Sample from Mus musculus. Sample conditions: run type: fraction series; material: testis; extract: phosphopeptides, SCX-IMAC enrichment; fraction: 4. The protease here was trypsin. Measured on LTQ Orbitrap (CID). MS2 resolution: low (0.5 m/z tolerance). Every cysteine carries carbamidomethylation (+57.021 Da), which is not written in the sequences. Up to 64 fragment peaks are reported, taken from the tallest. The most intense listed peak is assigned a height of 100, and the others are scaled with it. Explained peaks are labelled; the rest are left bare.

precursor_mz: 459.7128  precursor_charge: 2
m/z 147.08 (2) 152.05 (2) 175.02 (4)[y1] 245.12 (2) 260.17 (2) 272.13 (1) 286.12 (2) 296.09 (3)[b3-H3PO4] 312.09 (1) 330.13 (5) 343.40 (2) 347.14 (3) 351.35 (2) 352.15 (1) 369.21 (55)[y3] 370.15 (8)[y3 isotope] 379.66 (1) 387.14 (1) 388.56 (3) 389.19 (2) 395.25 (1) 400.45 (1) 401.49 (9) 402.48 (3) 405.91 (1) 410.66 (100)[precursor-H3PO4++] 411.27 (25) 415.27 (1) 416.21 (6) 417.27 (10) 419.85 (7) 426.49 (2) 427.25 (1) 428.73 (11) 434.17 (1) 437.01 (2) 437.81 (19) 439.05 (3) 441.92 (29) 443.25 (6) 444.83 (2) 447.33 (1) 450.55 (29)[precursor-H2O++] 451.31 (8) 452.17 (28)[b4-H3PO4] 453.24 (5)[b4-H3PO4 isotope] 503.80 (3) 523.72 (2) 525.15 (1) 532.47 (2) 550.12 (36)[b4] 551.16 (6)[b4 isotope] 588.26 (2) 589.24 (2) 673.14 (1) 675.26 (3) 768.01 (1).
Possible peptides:
  S[+79.9663]PERPPR - toss-up
  [-17.0265]-QTRT[+79.9663]PPR - long shot
Neutral mass: 917.411 Da